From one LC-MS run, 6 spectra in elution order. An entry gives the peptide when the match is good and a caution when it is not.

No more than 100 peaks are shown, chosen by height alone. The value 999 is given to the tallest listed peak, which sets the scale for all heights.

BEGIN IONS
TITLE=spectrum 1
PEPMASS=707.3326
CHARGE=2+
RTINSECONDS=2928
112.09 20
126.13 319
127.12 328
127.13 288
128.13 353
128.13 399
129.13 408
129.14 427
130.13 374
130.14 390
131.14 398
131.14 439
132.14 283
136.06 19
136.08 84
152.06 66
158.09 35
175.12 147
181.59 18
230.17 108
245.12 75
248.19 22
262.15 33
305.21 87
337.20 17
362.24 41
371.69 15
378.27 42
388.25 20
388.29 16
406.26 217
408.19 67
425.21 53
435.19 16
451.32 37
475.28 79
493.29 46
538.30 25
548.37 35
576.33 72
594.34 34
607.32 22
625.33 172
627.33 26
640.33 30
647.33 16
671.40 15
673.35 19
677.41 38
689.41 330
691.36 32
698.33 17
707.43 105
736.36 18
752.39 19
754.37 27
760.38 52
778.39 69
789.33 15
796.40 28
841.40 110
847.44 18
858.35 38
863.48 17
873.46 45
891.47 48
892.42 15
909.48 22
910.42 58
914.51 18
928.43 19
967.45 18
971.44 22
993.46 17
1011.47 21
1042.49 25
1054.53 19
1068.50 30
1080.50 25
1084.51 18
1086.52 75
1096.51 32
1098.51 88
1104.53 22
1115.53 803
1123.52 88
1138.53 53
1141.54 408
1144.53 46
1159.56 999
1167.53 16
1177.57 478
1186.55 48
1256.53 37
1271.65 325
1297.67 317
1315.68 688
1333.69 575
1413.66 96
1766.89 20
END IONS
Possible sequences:
1) (+304.21)-TS(+79.97)SESIYSR: 55%
2) (+304.21)-TSS(+79.97)ESIYSR: 40%
These differ only in where the modification sits.
Source protein: Actin-binding LIM protein 1 (Ablim1, Q8K4G5)
Matched peaks, taking the likeliest candidate: imm(R-NH3) 112.09 | reporter 126.13 | reporter 127.12 | reporter 127.13 | reporter 128.13 | reporter 128.13 | reporter 129.13 | reporter 129.14 | reporter 130.13 | reporter 130.14 | reporter 131.14 | reporter 131.14 | reporter 132.14 | imm(Y) 136.08 | y1-NH3 158.09 | y1 175.12 | y2-NH3 245.12 | y2 262.15 | tag ion 305.21 | a1 378.27 | b1 406.26 | y3-NH3 408.19 | y3 425.21 | b2-H3PO4 475.28 | y4 538.30 | y5-H2O 607.32 | y5 625.33 | b4-H3PO4 691.36 | p-H2O^2 698.33 | y6-H2O 736.36 | y6 754.37 | b5-H3PO4 778.39 | b4 789.33 | y7 841.40 | b5-H2O 858.35 | b6-H3PO4 891.47 | y8-H3PO4 910.42 | b6-H2O 971.44 | b7-H3PO4 1054.53 | p 1413.66

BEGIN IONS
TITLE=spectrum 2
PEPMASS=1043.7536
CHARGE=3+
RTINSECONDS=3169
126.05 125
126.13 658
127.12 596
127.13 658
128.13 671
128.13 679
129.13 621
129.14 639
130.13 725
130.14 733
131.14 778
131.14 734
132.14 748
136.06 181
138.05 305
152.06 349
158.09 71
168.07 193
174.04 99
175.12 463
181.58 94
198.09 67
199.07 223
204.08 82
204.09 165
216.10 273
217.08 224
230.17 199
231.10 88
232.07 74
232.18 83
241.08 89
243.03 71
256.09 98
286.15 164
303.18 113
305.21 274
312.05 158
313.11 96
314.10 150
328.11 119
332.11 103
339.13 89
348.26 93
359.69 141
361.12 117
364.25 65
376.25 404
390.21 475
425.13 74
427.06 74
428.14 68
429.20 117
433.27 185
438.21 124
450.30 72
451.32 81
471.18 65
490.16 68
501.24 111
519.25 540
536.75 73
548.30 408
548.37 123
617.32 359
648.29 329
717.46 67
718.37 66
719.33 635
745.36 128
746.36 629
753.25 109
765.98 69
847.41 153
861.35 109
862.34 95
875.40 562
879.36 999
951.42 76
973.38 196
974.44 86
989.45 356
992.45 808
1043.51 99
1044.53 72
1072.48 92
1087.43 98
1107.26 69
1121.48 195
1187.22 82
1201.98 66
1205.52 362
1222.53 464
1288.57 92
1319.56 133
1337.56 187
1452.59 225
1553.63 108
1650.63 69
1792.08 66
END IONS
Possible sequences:
1) (+304.21)-AGDS(+79.97)EENTDTGNTDDTELC(+57.02)AEESQR via the M+1 peak: 99%
Modifications: a TMTpro tag on the N-terminus, phosphorylation on S4 and carbamidomethylation on C19 | Explained intensity: 80% | Source protein: Isoform 5 of Formin-1 (Fmn1, Q05860-5)
Matched peaks: reporter 126.13 | reporter 127.12 | reporter 127.13 | reporter 128.13 | reporter 128.13 | reporter 129.13 | reporter 129.14 | reporter 130.13 | reporter 130.14 | reporter 131.14 | reporter 131.14 | reporter 132.14 | y1-NH3 158.09 | y1 175.12 | int. NT-H2O 198.09 | int. TD-H2O 199.07 | int. C(+57.02)A-CO 204.08 | int. NT 216.10 | int. TD 217.08 | int. TE 231.10 | int. C(+57.02)A 232.07 | y2-NH3 286.15 | y2 303.18 | tag ion 305.21 | int. TDD-H2O 314.10 | int. TDD 332.11 | a1 348.26 | int. C(+57.02)AE 361.12 | b1 376.25 | y3 390.21 | b2 433.27 | int. C(+57.02)AEE 490.16 | y4-H2O 501.24 | y4 519.25 | b3 548.30 | b4-H3PO4 617.32 | y5 648.29 | y6 719.33 | b5-H3PO4 746.36 | y7-H2O 861.35 | y7-NH3 862.34 | b6-H3PO4 875.40 | y7 879.36 | b6 973.38 | y8-H2O 974.44 | b7-H3PO4 989.45 | y8 992.45 | b7 1087.43 | y9 1121.48 | b9-H3PO4 1205.52 | y10 1222.53 | y11-H2O 1319.56 | y11 1337.56 | y12 1452.59 | y13 1553.63

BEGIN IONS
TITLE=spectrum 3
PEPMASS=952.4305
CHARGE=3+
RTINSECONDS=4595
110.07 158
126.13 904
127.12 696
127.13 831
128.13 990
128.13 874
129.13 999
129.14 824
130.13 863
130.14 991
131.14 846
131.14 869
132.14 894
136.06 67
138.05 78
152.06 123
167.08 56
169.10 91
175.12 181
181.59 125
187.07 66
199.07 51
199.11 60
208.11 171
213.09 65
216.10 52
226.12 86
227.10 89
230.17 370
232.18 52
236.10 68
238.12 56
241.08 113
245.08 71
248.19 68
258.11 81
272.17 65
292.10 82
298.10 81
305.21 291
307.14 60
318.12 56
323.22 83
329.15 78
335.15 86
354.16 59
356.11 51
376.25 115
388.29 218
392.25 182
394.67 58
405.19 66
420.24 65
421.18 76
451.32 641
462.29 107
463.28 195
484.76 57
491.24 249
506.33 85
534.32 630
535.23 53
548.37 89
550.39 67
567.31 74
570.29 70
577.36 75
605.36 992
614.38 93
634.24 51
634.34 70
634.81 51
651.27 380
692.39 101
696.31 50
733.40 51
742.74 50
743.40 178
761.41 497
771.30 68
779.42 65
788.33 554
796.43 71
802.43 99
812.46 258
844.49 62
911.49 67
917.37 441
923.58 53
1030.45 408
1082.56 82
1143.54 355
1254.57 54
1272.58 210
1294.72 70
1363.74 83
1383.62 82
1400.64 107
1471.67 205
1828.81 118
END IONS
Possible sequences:
1) (+304.21)-SAAASS(+79.97)PAGGGGEAQELLEHC(+57.02)GVC(+57.02)R: 98%
Modifications: a TMTpro tag on the N-terminus, phosphorylation on S6, carbamidomethylation on C21 and carbamidomethylation on C24 | Explained intensity: 77% | Source protein: Transcription intermediary factor 1-beta (Trim28, Q62318) | Specificity: one end was not made by the enzyme
Matched peaks: imm(H) 110.07 | reporter 126.13 | reporter 127.12 | reporter 127.13 | reporter 128.13 | reporter 128.13 | reporter 129.13 | reporter 129.14 | reporter 130.13 | reporter 130.14 | reporter 131.14 | reporter 131.14 | reporter 132.14 | int. PA 169.10 | y1 175.12 | int. GE 187.07 | int. PAG 226.12 | int. QE 258.11 | int. HC(+57.02) 298.10 | tag ion 305.21 | y2-NH3 318.12 | int. EAQ 329.15 | y2 335.15 | b1 392.25 | y6^2 394.67 | b2 463.28 | y4 491.24 | a3 506.33 | b3 534.32 | a4 577.36 | b4 605.36 | y5-NH3 634.24 | y5 651.27 | b5 692.39 | b6-H3PO4 761.41 | y6-NH3 771.30 | y6 788.33 | y7 917.37 | y8 1030.45 | y9 1143.54 | y10-H2O 1254.57 | y10 1272.58 | y11-NH3 1383.62 | y11 1400.64 | y12 1471.67 | y17 1828.81

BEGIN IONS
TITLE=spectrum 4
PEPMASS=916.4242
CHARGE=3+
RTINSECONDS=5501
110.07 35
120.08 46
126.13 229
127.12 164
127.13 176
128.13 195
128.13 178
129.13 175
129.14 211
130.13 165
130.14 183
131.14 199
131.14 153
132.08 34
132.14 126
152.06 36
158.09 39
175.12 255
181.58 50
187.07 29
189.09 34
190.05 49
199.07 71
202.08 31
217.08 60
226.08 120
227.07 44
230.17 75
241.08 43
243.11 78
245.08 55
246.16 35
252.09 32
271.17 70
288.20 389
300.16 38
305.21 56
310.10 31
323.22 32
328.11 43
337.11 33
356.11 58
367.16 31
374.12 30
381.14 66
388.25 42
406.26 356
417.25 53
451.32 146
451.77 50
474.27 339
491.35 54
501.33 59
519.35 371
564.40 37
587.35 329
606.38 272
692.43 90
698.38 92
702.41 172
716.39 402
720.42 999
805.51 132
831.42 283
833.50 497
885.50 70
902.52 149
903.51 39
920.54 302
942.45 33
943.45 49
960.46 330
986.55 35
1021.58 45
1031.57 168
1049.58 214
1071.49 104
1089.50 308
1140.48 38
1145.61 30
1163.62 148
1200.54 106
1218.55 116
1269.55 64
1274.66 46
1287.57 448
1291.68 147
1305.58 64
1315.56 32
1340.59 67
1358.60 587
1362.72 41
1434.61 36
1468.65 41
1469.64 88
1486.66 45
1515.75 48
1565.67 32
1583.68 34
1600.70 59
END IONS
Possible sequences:
1) (+304.21)-TISNLSENQAS(+79.97)EEEDELGELR: 99%
Modifications: a TMTpro tag on the N-terminus and phosphorylation on S11 | Explained intensity: 87% | Source protein: Protein phosphatase 1 regulatory subunit 1B (Ppp1r1b, Q60829) | Specificity: one end was not made by the enzyme
Matched peaks: reporter 126.13 | reporter 127.12 | reporter 127.13 | reporter 128.13 | reporter 128.13 | reporter 129.13 | reporter 129.14 | reporter 130.13 | reporter 130.14 | reporter 131.14 | reporter 131.14 | reporter 132.14 | y1-NH3 158.09 | y1 175.12 | int. GE 187.07 | int. SE-CO 189.09 | int. SE-H2O 199.07 | int. SN 202.08 | int. SE 217.08 | int. ED-H2O 227.07 | int. NQ 243.11 | int. ED 245.08 | y2-NH3 271.17 | y2 288.20 | int. ELG 300.16 | tag ion 305.21 | int. EED-H2O 356.11 | int. EED 374.12 | b1 406.26 | y3 417.25 | y4 474.27 | a2 491.35 | b2-H2O 501.33 | b2 519.35 | y5 587.35 | b3 606.38 | a4 692.43 | y6-H2O 698.38 | b4-H2O 702.41 | y6 716.39 | b4 720.42 | a5 805.51 | y7 831.42 | b5 833.50 | b6-H2O 902.52 | b6-NH3 903.51 | b6 920.54 | y8-H2O 942.45 | y8 960.46 | a7 1021.58 | b7-H2O 1031.57 | b7 1049.58 | y9-H2O 1071.49 | y9 1089.50 | b8-H2O 1145.61 | b8 1163.62 | y10-H2O 1200.54 | y10 1218.55 | b9-NH3 1274.66 | y11-H3PO4 1287.57 | b9 1291.68 | y12-H3PO4 1358.60 | b10 1362.72 | y13-H3PO4 1486.66 | y14-H3PO4 1600.70

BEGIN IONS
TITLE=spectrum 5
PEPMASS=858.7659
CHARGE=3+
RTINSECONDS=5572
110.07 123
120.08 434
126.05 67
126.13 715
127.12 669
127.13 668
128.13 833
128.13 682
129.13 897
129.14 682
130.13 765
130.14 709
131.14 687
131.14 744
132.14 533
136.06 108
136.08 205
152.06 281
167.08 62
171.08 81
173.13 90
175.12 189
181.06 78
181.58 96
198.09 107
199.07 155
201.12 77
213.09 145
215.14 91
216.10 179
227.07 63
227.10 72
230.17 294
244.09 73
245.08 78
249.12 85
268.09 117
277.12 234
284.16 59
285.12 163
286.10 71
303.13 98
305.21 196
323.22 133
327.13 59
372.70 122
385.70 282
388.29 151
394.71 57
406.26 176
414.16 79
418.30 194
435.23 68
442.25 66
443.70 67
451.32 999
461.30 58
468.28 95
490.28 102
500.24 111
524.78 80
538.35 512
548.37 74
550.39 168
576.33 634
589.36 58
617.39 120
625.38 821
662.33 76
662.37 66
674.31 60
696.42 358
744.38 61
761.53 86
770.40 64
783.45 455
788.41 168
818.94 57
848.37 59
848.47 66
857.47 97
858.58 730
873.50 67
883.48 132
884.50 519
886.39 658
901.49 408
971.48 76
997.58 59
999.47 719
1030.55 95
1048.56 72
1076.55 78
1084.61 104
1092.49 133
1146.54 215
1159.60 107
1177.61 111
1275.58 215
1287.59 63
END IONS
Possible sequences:
1) (+304.21)-TTS(+79.97)PDLFESQSLTSASSK(+304.21): 80%
2) (+304.21)-TT(+79.97)SPDLFESQSLTSASSK(+304.21): 15%
These differ only in where the modification sits.
Source protein: Epsin-2 (Epn2, Q8CHU3)
Matched peaks, taking the likeliest candidate: imm(F) 120.08 | reporter 126.13 | reporter 127.12 | reporter 127.13 | reporter 128.13 | reporter 128.13 | reporter 129.13 | reporter 129.14 | reporter 130.13 | reporter 130.14 | reporter 131.14 | reporter 131.14 | reporter 132.14 | int. SL-CO 173.13 | int. SQ-H2O 198.09 | int. SL 201.12 | int. PD 213.09 | int. LT 215.14 | int. SQ 216.10 | int. FE-CO 249.12 | int. FE 277.12 | int. SQS-H2O 285.12 | int. SQS 303.13 | tag ion 305.21 | b1 406.26 | y1 451.32 | y2 538.35 | b3-H3PO4 576.33 | y3 625.38 | b3 674.31 | y4 696.42 | y5 783.45 | y12^2 788.41 | y6 884.50 | b5 886.39 | b6-H3PO4 901.49 | a6 971.48 | y7 997.58 | b6 999.47 | b7-H3PO4 1048.56 | y8 1084.61 | b7 1146.54 | b8-H3PO4 1177.61 | b8 1275.58

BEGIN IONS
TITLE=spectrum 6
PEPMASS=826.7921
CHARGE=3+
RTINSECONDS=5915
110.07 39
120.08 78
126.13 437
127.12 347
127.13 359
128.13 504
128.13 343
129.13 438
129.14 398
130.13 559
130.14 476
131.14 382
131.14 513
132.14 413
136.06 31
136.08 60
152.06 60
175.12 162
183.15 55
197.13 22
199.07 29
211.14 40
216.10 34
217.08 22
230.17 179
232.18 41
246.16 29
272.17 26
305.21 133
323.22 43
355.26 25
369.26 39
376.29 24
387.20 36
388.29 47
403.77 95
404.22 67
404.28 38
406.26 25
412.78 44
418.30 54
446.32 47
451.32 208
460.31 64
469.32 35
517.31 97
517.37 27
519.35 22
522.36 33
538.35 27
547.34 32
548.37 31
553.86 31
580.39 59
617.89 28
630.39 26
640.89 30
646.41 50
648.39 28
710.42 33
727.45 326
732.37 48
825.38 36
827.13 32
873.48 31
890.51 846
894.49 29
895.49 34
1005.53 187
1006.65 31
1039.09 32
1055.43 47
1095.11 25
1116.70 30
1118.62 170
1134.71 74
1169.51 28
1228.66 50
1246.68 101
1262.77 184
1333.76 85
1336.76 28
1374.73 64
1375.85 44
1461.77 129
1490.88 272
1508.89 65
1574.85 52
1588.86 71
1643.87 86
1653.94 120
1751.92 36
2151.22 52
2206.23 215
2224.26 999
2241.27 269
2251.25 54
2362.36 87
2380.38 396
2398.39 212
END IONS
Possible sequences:
1) (+304.21)-K(+304.21)S(+79.97)LSQQLDYPILGTAR: 98%
Modifications: a TMTpro tag on the N-terminus, a TMTpro tag on K1 and phosphorylation on S2 | Explained intensity: 68% | Source protein: Pro-interleukin-16 (Il16, O54824)
Matched peaks: reporter 126.13 | reporter 127.12 | reporter 127.13 | reporter 128.13 | reporter 128.13 | reporter 129.13 | reporter 129.14 | reporter 130.13 | reporter 130.14 | reporter 131.14 | reporter 131.14 | reporter 132.14 | imm(Y) 136.08 | y1 175.12 | int. PI-CO 183.15 | int. PI 211.14 | int. SQ 216.10 | y2 246.16 | tag ion 305.21 | b1^2 369.26 | y4-NH3 387.20 | b2-H3PO4^2 403.77 | y4 404.22 | b3-H3PO4^2 460.31 | y5 517.31 | y6 630.39 | y7-NH3 710.42 | y7 727.45 | y8-NH3 873.48 | y8 890.51 | y9 1005.53 | b4-H3PO4 1006.65 | y10 1118.62 | b5-H3PO4 1134.71 | y11-H2O 1228.66 | y11 1246.68 | b6-H3PO4 1262.77 | y12 1374.73 | b7-H3PO4 1375.85 | y13 1461.77 | b8-H3PO4 1490.88 | y14 1574.85 | b8 1588.86 | y15-H3PO4 1643.87 | b9-H3PO4 1653.94 | b9 1751.92

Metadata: Species: Mus musculus. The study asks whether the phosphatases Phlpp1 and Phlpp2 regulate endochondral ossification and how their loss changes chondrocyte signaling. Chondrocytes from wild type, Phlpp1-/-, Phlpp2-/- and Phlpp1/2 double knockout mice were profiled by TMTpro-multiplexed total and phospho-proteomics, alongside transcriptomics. Recorded for this sample: material: chondrocytes; extract: phosphopeptide enriched (Fe-NTA); fraction: 08. Digestion was done with trypsin. The instrument was Orbitrap Fusion Lumos.